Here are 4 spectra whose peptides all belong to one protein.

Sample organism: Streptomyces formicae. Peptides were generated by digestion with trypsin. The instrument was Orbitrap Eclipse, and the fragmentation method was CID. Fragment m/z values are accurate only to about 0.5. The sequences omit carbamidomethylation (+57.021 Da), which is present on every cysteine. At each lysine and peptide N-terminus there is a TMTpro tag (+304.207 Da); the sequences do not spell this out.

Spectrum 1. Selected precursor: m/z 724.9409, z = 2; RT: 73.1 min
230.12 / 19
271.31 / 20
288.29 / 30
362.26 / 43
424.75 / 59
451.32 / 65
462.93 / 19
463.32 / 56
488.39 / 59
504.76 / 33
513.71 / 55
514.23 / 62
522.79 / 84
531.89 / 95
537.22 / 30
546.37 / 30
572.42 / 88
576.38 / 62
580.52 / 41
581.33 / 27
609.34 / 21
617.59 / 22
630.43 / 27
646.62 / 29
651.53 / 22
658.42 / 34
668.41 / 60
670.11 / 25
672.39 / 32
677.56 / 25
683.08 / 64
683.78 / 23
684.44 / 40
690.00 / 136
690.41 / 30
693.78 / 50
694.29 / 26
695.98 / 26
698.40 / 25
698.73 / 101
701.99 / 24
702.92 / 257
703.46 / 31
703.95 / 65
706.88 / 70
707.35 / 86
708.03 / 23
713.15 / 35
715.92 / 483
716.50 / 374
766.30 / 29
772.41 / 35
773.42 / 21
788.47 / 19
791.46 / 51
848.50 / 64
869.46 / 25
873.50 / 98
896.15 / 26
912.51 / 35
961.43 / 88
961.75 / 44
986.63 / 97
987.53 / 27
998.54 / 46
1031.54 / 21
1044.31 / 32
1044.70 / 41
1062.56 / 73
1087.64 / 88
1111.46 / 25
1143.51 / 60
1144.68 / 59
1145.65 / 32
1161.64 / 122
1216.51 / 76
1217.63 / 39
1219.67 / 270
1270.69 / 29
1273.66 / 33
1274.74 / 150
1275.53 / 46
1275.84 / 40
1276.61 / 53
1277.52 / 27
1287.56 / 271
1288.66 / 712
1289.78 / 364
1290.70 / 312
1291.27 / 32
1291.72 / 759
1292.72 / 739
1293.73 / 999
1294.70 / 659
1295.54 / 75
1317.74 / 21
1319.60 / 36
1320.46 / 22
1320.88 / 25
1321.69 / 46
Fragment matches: 288.29 (y2); 488.39 (y4); 658.42 (y6); 772.41 (y7); 873.50 (y8); 986.63 (y9); 1087.64 (y10); 362.26 (b1); 463.32 (b2); 576.38 (b3); 791.46 (b5); 848.50 (b6); 961.43 (b7); 1062.56 (b8); 1161.64 (b9); 1274.74 (b10); 715.92 (prec-H2O++); 987.53 (y9 iso1)
Best hit: GTLTNGLTVLR
Probability correct: 0.99
Next best: none

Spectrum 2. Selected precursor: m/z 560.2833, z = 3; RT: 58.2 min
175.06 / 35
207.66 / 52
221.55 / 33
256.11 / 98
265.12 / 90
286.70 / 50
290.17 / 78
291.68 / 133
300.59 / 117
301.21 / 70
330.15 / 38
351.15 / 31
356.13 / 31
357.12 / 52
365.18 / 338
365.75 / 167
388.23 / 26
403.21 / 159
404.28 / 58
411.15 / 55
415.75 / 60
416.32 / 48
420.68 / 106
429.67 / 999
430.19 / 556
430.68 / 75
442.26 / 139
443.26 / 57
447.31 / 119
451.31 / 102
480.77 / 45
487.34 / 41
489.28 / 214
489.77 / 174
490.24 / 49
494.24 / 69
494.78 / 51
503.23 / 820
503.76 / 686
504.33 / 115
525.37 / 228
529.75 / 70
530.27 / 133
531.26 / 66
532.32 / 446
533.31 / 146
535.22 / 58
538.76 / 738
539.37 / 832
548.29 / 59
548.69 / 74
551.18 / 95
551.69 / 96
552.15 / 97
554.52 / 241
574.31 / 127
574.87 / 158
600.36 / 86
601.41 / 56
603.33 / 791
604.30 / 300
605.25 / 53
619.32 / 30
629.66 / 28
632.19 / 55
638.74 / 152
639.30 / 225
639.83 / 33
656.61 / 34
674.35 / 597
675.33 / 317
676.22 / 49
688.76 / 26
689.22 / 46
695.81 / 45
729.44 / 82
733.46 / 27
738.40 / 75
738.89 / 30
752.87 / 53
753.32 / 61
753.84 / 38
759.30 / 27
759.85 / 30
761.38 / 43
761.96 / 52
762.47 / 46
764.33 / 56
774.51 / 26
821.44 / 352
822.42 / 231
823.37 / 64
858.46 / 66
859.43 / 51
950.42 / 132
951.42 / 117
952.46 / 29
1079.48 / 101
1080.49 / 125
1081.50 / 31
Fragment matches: 175.06 (y1); 290.17 (y2); 403.21 (y3); 532.32 (y4); 603.33 (y5); 674.35 (y6); 821.44 (y7); 950.42 (y8); 1079.48 (y9); 619.32 (y11++); 442.26 (b1); 265.12 (b2++); 600.36 (b3); 300.59 (b3++); 729.44 (b4); 365.18 (b4++); 858.46 (b5); 429.67 (b5++); 503.23 (b6++); 538.76 (b7++); 574.31 (b8++); 639.30 (b9++); 752.87 (b11++); 554.52 (prec-H2O+++); 404.28 (y3 iso1); 443.26 (b1 iso1); 533.31 (y4 iso1); 604.30 (y5 iso1); 675.33 (y6 iso1); 822.42 (y7 iso1)
Best hit: HSAEEFAAELDR
Probability correct: 0.99
Next best: none

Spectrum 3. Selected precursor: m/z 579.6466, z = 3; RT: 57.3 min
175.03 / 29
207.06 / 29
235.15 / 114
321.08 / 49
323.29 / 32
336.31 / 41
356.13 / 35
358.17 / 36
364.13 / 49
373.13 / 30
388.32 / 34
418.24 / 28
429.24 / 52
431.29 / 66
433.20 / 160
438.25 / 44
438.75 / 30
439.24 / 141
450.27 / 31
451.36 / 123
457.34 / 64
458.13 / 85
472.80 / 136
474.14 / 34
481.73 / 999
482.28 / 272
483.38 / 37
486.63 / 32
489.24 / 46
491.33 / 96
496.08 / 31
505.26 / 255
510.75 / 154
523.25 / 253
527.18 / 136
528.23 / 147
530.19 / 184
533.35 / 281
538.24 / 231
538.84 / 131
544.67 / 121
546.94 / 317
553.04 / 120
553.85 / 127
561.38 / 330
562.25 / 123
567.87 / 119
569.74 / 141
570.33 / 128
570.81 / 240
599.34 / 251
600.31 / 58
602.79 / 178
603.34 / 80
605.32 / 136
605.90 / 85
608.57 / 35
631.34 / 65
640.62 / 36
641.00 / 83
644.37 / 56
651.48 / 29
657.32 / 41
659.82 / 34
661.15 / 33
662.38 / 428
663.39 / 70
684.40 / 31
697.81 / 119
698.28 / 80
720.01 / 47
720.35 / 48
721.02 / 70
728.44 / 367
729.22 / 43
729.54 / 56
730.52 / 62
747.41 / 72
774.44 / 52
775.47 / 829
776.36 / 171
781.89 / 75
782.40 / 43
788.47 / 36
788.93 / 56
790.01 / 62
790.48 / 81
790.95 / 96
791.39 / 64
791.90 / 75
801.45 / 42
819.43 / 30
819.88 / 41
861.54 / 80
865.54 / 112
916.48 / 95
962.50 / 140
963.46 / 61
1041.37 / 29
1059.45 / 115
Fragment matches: 457.34 (y4); 528.23 (y5); 599.34 (y6); 728.44 (y7); 865.54 (y8); 433.20 (y8++); 962.50 (y9); 481.73 (y9++); 538.24 (y10++); 602.79 (y11++); 418.24 (b1); 533.35 (b2); 662.38 (b3); 775.47 (b4); 569.74 (b7++); 605.32 (b8++); 641.00 (b9++); 697.81 (b10++); 781.89 (b12++); 439.24 (y4-H2O); 472.80 (y9-H2O++); 644.37 (b3-H2O); 505.26 (b6++ or a2); 600.31 (y6 iso1); 663.39 (b3 iso1); 776.36 (b4 iso1); 963.46 (y9 iso1)
Best hit: LDEIPHEAANPAR
Probability correct: 0.99
Next best: none

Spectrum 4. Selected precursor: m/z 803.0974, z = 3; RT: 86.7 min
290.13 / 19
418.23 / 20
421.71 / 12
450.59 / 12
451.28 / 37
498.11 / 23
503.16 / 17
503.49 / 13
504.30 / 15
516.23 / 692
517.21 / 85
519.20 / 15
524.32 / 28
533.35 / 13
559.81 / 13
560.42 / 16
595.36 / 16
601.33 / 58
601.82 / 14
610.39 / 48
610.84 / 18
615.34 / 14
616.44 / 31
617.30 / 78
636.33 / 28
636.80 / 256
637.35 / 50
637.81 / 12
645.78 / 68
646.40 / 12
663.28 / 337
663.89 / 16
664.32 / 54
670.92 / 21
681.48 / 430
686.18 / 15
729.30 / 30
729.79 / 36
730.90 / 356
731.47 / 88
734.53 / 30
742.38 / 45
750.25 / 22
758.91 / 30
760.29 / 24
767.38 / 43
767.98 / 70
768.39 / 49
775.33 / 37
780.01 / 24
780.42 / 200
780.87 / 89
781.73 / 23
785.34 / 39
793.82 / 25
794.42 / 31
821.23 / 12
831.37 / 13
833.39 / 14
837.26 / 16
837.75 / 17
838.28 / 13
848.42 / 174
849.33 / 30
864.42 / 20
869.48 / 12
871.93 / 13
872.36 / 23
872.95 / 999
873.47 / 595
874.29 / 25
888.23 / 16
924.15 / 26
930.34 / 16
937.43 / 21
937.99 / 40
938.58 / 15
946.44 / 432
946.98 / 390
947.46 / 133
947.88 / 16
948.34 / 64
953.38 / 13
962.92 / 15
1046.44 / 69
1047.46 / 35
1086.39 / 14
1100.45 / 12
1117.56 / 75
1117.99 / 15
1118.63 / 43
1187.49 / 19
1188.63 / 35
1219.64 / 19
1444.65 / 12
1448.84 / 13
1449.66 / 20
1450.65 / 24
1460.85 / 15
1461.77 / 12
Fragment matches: 516.23 (y4); 663.28 (y5); 848.42 (y7); 947.46 (y8); 1046.44 (y9); 1117.56 (y10); 1188.63 (y11); 418.23 (b1); 1118.63 (b9); 610.39 (b10++); 681.48 (b12++); 1460.85 (b13); 730.90 (b13++); 780.42 (b14++); 872.95 (b16++); 946.44 (b17++); 601.33 (b10-H2O++); 517.21 (y4 iso1); 849.33 (y7 iso1); 1461.77 (b13 iso1)
Best hit: LAATGTVEATAAVVNAFPEDR
Probability correct: 0.99
Next best: none

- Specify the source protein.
  Zinc protease (KY5_5974, A0A291QHB9).

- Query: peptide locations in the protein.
  GTLTNGLTVLR (29-39), HSAEEFAAELDR (83-94), LDEIPHEAANPAR (148-160), LAATGTVEATAAVVNAFPEDR (412-432).

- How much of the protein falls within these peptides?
  The sequence coverage is 57 of 461 residues, equal to 12%.